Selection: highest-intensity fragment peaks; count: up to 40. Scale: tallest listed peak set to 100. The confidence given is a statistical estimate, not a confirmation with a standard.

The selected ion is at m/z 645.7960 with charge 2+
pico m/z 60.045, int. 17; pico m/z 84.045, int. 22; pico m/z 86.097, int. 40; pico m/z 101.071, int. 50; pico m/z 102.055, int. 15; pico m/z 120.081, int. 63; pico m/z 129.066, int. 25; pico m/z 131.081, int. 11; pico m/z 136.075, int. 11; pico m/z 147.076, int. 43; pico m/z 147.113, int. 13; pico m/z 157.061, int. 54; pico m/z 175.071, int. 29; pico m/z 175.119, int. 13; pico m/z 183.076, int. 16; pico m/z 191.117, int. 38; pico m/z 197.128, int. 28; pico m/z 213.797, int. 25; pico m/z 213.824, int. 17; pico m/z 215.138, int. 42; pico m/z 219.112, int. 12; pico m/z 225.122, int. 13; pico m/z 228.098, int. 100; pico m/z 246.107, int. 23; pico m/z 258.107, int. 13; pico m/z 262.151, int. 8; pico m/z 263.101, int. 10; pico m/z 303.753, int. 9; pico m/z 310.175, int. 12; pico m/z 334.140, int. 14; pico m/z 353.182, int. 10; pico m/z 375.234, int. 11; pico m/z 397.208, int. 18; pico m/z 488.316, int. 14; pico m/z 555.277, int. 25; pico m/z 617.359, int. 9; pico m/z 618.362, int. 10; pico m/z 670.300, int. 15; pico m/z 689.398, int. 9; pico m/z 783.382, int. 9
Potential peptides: {"SSAFDLDGTSYK": 0.99}
Molecular formula: C56H83N13O22 | Mass error: -0.1 ppm | Explained intensity: 60% | Backbone bonds with an ion: 8 of 11 | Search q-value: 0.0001 | From protein: Lipid II isoglutaminyl synthase (glutamine-hydrolyzing) subunit MurT (murT, A0ABN9YR57) | Position in protein: 259-270 | Measured neutral mass: 1289.577 Da
Marked peaks: 228.098 -> b3-H2O, 120.081 -> Imm-F, 157.061 -> b2-H2O, 147.076 -> a2, 86.097 -> Imm-L/I, 191.117 -> int(AF-CO), 175.071 -> b2, 555.277 -> y5, 246.107 -> b3, 397.208 -> y3, 60.045 -> a1, 670.300 -> y6, 334.140 -> int(AFD), 147.113 -> y1, 310.175 -> y2, 219.112 -> int(AF), 136.075 -> Imm-Y, 263.101 -> int(FD), 783.382 -> y7

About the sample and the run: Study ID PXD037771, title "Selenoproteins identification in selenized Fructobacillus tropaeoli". In terms of species, the sample is from Fructobacillus tropaeoli. Sample details: strain: CRL 2034; material: cell-free extract; medium: MRSf; time: 24 h growth; extract: size-exclusion chromatography selenium peak fraction, trypsin digest. The proteins underwent trypsin digestion. Instrument used: Q Exactive HF. Fragmentation used: HCD.